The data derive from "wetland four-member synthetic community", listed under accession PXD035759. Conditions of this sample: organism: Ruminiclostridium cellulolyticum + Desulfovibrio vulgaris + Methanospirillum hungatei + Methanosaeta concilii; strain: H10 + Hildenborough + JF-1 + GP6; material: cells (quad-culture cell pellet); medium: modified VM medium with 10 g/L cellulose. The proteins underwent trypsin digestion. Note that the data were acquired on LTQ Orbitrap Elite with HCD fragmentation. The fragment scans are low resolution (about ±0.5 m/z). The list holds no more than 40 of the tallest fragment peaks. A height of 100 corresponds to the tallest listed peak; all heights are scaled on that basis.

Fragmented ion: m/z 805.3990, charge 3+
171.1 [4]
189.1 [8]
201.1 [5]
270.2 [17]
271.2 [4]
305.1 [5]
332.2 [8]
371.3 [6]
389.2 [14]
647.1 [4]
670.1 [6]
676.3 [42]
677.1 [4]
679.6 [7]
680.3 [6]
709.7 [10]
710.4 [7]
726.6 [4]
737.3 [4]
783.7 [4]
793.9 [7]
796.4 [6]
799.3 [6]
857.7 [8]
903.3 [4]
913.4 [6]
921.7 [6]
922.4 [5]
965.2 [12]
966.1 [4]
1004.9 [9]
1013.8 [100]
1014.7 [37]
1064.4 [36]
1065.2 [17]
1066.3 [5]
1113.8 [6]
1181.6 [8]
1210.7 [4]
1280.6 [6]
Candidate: STVTPSQFDLQSTEFVRADSAK (confidence 99%)
PTMs: none
Chemical formula: C104H164N28O38
Calculated monoisotopic mass: 2413.1761 Da
Explained intensity: 64%
Bond coverage: 9 of 21
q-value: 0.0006
Protein match: Copper amine oxidase domain protein (Ccel_1942, B8I3E7)
Species: Ruminiclostridium cellulolyticum
Measured neutral mass: 2413.175 Da
Stretches of unproven order: S1-T2, F8-D9, L10-Q11, S12-D19, S20-K22
Labelled peaks: b2-H2O 171.1, b2 189.1, y2-NH3 201.1, b3-H2O 270.2, y3 305.1, b4-H2O 371.3, b4 389.2, y18+++ 676.3, y19+++ 709.7, y13++ 726.6, y15++ 857.7, y16++ 921.7, y17++ 965.2, y18-NH3++ or y18-H2O++ 1004.9, y18++ 1013.8, y19++ 1064.4, y20++ 1113.8, y11 1210.7